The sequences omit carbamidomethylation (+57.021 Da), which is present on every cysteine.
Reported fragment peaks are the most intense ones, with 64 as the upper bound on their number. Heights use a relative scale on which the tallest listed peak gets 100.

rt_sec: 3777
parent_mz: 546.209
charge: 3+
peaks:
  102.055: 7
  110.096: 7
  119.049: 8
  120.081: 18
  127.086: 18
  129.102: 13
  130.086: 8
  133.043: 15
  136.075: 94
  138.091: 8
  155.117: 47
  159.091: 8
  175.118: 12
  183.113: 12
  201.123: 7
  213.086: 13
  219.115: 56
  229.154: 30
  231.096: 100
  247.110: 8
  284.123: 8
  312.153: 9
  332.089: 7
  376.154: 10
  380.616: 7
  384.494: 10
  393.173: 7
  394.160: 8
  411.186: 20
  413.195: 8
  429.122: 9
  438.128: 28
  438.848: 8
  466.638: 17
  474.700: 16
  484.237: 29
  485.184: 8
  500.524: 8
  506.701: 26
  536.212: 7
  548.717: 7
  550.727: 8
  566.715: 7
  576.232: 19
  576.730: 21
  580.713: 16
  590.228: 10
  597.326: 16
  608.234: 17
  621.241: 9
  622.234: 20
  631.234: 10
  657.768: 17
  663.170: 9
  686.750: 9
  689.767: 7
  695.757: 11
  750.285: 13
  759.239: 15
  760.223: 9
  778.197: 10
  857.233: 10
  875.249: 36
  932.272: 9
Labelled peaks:
mz,ion
231.096,y2+
136.075,immonium Y
219.115,a2+
875.249,y7+
484.237,b5-CH4SO+
597.326,b6-CH4SO+
133.043,immonium C(cam)
213.086,y2-H2O+
183.113,b2-CH4SO+
857.233,y7-H2O+
376.154,b3+
778.197,y6+
312.153,b3-CH4SO+
247.110,b2+
394.160,y3+
102.055,immonium E
Candidates: {"M(+15.99)VETALTPDACYPD with a calcium ion in place of two protons (+37.947 Da) (unlocalised)": "40%", "another sequence or form": "60%"}
Neutral mass: 1635.605 Da

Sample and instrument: Species in the dataset: Mycobacterium tuberculosis and Homo sapiens. Recorded for this sample: extract: FASP tryptic digest. Digested with trypsin. These are HCD spectra acquired on Q Exactive.